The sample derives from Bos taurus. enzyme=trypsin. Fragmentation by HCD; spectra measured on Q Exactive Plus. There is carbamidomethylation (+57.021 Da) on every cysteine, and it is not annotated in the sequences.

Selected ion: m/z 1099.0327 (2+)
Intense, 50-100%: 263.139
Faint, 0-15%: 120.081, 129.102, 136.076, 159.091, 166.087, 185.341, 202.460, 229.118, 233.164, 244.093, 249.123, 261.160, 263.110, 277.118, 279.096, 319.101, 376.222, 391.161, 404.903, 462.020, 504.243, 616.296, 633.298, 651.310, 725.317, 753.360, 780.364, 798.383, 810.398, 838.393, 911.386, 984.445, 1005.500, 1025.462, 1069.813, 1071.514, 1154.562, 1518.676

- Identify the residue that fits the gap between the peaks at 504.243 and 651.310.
  Observed 147.067, residue mass 147.068, matched to phenylalanine (F).

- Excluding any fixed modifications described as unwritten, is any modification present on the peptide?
  Negative.

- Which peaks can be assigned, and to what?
  166.087: y1
263.139: y2
376.222: y3
261.160: b2
504.243: b4
651.310: b5
798.383: b6
984.445: b8
1154.562: b10
633.298: b5-H2O
780.364: b6-H2O
233.164: a2
229.118: internal-DL
244.093: internal-DQ
249.123: internal-FE-CO
277.118: internal-FE
279.096: internal-YD
391.161: internal-FDQ
120.081: F immonium
136.076: Y immonium

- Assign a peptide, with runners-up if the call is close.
  * LFDQFFGEGLFEYDLLPF - 0.99

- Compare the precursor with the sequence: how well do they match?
  Since the calculated m/z is 1099.0301, the error works out to +2.4 ppm.

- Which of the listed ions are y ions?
  y1, y2 and y3.

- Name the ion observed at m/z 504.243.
  m/z 504.243, ion b4, the first 4 residues (LFDQ), charge 1+.